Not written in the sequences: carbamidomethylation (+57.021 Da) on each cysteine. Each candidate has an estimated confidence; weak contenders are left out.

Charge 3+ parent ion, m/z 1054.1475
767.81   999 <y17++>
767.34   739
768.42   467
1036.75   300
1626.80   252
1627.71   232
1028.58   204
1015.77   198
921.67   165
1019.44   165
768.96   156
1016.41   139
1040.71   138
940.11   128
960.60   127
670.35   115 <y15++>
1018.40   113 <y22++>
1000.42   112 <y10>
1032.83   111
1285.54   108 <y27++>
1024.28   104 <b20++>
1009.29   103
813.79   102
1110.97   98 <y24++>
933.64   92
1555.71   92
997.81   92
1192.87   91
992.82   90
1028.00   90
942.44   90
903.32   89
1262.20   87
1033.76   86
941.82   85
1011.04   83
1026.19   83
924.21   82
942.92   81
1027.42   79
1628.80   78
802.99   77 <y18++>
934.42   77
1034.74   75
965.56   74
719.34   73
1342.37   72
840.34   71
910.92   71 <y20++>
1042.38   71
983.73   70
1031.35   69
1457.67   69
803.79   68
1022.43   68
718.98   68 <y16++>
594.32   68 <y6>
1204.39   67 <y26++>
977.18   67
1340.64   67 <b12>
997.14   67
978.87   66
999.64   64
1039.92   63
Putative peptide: AIYDQYGEEGLTSQ(deam)APPPGAGGGFSDGGASFR
Estimated confidence: doubtful
Observed mass: 3159.421 Da

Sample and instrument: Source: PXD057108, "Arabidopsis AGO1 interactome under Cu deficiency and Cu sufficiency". The biological source of the sample is Arabidopsis thaliana. Sample conditions: strain: Col-0; material: seedlings; time: 12 days growth; extract: Strep-Tactin affinity purification of TST-AGO1 complexes. Enzyme: trypsin. Spectra from Orbitrap Fusion, fragmentation method CID. The fragment scans are low resolution (about ±0.5 m/z).